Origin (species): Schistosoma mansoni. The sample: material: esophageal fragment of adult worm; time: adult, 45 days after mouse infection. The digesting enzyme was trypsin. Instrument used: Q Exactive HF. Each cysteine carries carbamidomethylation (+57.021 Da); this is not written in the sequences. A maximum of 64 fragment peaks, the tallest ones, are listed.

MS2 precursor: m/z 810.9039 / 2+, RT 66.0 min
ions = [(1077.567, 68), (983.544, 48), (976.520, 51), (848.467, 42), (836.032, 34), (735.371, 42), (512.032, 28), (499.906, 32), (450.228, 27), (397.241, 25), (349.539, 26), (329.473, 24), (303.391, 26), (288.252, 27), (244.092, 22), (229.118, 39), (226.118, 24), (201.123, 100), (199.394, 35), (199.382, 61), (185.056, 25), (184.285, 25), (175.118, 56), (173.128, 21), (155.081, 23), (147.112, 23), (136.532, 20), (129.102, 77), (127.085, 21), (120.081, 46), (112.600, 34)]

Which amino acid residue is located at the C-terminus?
R, that is, arginine.

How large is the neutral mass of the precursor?
1619.793 Da, found by subtracting 1.00728 from the m/z and multiplying the difference by 2.

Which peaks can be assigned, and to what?
| m/z | ion |
|---|---|
| 1077.567 | y9+ |
| 175.118 | y1+ |
| 976.520 | y8+ |
| 120.081 | imm F |
| 848.467 | y7+ |
| 735.371 | y6+ |
| 450.228 | y4+ |
| 226.118 | b3+ |
| 155.081 | b2+ |
| 127.085 | a2+ |

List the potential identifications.
* GPAGNFTQLVWSSTR [very likely, 90%]

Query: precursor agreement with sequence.
By calculation the m/z is 810.9101, which means an error of -7.6 ppm.

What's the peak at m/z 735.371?
The peak at m/z 735.371 is assigned to y6+, which represents the last 6 residues (VWSSTR), charge 1+.

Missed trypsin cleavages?
Missed sites: 0.

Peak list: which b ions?
b2 and b3.